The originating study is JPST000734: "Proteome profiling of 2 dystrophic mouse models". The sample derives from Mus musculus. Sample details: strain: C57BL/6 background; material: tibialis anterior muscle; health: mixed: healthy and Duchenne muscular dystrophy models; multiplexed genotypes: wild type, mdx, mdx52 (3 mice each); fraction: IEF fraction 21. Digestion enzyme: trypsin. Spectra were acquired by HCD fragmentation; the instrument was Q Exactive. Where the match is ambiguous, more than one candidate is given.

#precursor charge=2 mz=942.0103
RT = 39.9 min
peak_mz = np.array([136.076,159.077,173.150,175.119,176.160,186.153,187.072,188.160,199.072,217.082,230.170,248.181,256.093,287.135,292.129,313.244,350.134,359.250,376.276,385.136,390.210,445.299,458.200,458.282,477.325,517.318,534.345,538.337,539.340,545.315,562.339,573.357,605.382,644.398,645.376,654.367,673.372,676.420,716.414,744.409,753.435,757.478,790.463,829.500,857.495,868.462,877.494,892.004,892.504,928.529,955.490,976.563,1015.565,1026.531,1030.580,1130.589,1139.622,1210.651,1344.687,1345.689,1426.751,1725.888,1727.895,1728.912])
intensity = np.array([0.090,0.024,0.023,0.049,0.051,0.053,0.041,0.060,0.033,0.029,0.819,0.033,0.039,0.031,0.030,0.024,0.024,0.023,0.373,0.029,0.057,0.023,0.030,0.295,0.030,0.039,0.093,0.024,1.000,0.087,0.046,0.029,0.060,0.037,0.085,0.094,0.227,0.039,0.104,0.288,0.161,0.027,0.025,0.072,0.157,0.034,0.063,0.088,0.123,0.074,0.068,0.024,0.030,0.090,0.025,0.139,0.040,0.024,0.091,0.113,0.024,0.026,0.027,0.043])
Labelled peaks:
* 376.276 = y1
* 539.340 = y2
* 654.367 = y3
* 753.435 = y4
* 868.462 = y5
* 955.490 = y6
* 1026.531 = y7
* 1139.622 = y8
* 1210.651 = y9
* 458.282 = b1
* 545.315 = b2
* 673.372 = b3
* 744.409 = b4
* 857.495 = b5
* 928.529 = b6
* 1015.565 = b7
* 1130.589 = b8
* 1344.687 = b10
* 359.250 = y1-NH3
* 517.318 = a2
* 645.376 = a3
* 716.414 = a4
* 829.500 = a5
* 159.077 = int. AS
* 287.135 = int. SQA
* 136.076 = Y immonium
* 230.170 = whole tag
* 1345.689 = b10 13C
Leading candidate: [TMT6plex]-K[Succinyl]SQAIASDVDYK[TMT6plex]
Reliability: 90%
Competing matches: none in contention
Elemental formula: C77[13C]8H137N17[15N]2O28 | Calculated monoisotopic mass: 1882.0090 Da | Matched intensity: 76% | Bonds covered: 11 of 11 | Source protein: Nebulin (Neb, A0A571BF58) | Protein positions: 902-913